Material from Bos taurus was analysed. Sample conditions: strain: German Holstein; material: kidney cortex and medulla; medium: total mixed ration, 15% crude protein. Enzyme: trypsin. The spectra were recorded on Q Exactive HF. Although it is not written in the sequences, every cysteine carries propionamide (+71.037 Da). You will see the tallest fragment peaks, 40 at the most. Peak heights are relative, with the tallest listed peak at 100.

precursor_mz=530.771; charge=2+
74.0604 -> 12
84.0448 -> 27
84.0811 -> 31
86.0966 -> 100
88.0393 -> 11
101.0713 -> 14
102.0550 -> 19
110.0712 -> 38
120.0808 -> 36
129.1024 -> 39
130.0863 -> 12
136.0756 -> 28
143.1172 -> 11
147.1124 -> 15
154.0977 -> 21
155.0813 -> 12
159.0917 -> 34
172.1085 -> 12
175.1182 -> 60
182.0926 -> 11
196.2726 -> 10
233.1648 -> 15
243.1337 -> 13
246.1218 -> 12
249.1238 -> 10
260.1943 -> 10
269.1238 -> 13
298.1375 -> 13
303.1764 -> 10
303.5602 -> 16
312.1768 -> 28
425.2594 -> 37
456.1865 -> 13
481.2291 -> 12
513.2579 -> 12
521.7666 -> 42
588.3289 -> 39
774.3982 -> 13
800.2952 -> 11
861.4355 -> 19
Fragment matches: 84.0448: immonium Q-NH3, 86.0966: immonium L/I, 101.0713: a1, 110.0712: immonium H, 136.0756: immonium Y, 159.0917: immonium W, 172.1085: a2, 175.1182: y1, 182.0926: b2-H2O, 269.1238: b3-H2O, 312.1768: y2, 425.2594: y3, 456.1865: b4-NH3, 521.7666: precursor-H2O^2+, 588.3289: y4, 774.3982: y5, 861.4355: y6
Best hit: QASWYIHR
How sure: very strong, 99%
Could also be: nothing close
Modified residues: none
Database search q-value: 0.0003
Protein: Dihydropyrimidine dehydrogenase [NADP(+)] (DPYD, Q28007)
Protein positions: 498-505
Precursor neutral mass: 1059.527 Da
Order taken from the database: Q1-A2